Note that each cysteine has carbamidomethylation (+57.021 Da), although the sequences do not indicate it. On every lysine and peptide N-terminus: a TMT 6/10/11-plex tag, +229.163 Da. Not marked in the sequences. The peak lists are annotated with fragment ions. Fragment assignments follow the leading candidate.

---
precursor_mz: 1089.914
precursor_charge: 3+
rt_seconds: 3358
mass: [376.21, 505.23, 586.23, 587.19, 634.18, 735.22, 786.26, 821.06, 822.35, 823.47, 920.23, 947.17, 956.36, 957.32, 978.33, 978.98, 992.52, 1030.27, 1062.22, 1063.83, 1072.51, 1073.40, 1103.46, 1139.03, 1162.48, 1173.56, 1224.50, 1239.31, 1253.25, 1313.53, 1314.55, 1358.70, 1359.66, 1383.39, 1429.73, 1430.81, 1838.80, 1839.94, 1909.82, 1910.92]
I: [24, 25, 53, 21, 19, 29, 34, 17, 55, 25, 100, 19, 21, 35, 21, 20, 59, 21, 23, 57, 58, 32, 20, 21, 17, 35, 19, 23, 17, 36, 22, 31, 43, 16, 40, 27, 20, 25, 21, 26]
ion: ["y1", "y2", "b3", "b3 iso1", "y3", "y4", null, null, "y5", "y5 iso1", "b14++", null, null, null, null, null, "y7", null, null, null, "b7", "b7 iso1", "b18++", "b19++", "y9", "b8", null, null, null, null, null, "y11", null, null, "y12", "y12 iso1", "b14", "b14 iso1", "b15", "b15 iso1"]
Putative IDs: {"NLEPCDNTPIIDNIAPVVAGISTEEK": "99%"}
PTMs: only the fixed ones
Monoisotopic mass: 3266.7110 Da
Protein: Kinesin heavy chain isoform 5C (KIF5C, O60282)
Position in protein: 389-414
Stretches of unproven order: N1-E3, P4-N7, P9-I14, P16-V17, G20-I21

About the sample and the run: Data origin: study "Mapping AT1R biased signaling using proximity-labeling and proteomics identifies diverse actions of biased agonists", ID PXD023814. Source organism: Homo sapiens. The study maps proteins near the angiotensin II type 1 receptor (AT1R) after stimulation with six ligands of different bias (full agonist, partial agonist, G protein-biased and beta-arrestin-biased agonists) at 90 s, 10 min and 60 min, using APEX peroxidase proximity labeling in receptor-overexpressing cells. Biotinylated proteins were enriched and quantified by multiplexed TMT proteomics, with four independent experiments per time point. Conditions of this sample: material: cells (streptavidin-enriched proximity-labeled proteins); genotype: doxycycline-inducible AT1R-APEX overexpression; extract: biotin-streptavidin enrichment; method: TMT multiplexed labeling, Orbitrap. The peptides result from digestion with trypsin. Precursors were fragmented using CID. Low-resolution MS/MS; allow 0.5 m/z on fragment masses.